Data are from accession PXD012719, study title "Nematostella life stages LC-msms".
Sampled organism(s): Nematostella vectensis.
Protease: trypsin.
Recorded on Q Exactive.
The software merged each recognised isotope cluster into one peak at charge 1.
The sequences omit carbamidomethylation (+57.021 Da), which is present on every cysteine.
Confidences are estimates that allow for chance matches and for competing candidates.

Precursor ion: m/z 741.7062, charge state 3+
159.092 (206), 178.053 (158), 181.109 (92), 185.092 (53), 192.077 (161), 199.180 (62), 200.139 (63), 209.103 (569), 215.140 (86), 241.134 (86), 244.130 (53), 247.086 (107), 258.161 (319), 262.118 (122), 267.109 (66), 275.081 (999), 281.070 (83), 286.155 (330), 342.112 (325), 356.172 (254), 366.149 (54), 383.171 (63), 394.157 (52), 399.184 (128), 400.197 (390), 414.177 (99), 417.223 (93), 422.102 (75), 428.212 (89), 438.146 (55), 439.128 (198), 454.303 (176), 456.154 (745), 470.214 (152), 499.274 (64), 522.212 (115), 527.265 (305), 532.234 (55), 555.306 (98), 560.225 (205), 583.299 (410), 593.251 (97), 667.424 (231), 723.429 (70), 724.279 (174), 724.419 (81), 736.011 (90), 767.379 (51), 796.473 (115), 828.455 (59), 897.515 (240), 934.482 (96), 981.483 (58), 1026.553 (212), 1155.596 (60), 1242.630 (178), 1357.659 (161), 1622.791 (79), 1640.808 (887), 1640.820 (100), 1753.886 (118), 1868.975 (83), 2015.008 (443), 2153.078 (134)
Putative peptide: AHFNLPSVDSEETEGRPPIK (very high)
Modified residues: none; Chemical formula: C97H151N27O33; Calculated monoisotopic mass: 2222.0968 Da; Mass error: +0.0 ppm; Share of listed intensity explained: 40%; Bond coverage: 13 of 19; Protein: MHD domain-containing protein (NEMVEDRAFT_v1g162648, A7RTW3); Location: 358-377; Neutral mass: 2222.097 Da; Order not shown by the fragments: A1-H2, P6-S7, G15-R16, P17-K20
Peak annotations: 181.11 a2 | 209.10 b2 | 356.17 b3 | 454.30 y4 | 470.21 b4 | 555.31 a5 | 583.30 b5 | 667.42 y6 | 767.38 b7 | 796.47 y7 | 897.52 y8 | 934.48 y17++ | 981.48 b9 | 1026.55 y9 | 1155.60 y10 | 1242.63 y11 | 1357.66 y12 | 1622.79 y15-H2O | 1640.81 y15 | 1753.89 y16 | 2015.01 y18